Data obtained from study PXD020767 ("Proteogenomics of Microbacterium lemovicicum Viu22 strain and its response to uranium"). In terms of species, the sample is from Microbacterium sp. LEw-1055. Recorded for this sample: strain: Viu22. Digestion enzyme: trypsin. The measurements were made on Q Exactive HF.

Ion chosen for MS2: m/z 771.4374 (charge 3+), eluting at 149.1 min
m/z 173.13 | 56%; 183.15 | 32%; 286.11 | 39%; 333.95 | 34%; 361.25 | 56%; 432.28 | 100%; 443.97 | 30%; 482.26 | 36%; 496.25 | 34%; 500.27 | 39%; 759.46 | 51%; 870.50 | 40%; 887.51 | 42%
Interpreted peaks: 361.25 (y3) | 432.28 (y4) | 759.46 (y7) | 887.51 (y8) | 500.27 (b5) | 870.50 (y8-NH3) | 482.26 (b5-H2O)
Assignment: LGLDTPLSESVLTVQDIVATIK
How sure: 0.60
Alternative assignments: something else [0.40]